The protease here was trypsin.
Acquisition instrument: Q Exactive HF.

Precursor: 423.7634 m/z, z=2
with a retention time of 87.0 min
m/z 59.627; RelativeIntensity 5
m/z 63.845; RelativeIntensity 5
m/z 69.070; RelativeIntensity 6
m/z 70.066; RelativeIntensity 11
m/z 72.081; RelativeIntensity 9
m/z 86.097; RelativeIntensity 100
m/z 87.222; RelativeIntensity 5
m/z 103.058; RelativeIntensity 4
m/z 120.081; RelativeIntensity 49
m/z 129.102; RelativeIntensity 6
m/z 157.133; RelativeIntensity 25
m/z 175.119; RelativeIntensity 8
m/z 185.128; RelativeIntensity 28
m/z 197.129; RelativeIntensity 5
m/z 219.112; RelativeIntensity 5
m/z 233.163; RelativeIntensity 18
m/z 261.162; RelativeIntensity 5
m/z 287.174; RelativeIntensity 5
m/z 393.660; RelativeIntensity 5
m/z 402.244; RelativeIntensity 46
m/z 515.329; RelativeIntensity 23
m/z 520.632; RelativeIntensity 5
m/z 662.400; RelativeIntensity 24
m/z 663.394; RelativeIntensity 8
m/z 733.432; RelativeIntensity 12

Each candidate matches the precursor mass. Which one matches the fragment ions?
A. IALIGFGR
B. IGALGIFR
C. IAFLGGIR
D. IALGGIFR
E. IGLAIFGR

Answer: C, IAFLGGIR.

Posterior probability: 0.99
Matched peaks: imm L/I = 86.097, imm F = 120.081, y4 = 402.244, b2 = 185.128, a2 = 157.133, y6 = 662.400, y5 = 515.329, int. FL-CO = 233.163, y7 = 733.432, y1 = 175.119, int. AF = 219.112, int. FL = 261.162